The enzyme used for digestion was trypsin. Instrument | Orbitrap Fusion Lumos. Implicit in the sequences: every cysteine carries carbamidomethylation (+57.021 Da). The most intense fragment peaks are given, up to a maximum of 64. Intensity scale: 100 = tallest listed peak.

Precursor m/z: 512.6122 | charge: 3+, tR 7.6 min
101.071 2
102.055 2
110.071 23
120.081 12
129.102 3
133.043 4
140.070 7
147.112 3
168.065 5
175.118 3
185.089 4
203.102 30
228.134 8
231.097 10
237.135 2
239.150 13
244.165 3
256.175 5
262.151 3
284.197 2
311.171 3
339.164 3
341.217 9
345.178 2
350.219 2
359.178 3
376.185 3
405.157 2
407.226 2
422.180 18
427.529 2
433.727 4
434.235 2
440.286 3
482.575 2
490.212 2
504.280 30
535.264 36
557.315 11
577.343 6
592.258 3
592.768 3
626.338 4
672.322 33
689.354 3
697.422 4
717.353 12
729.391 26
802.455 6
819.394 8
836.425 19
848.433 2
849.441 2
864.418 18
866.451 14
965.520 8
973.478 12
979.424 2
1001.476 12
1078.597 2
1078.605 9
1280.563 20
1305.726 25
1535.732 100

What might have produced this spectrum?
TEGGILVHPQPPYK, 99%

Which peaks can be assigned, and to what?
mz,ion
504.280,y4
203.102,a2
729.391,y6
1305.726,y12
110.071,imm H
866.451,y7
231.097,b2
1078.605,y9
341.217,internal GGIL
228.134,internal GGI
965.520,y8
433.727,y7(2+)
147.112,y1
129.102,y1-H2O
101.071,imm Q
350.219,internal LVH
284.197,internal GIL
102.055,imm E
407.226,y3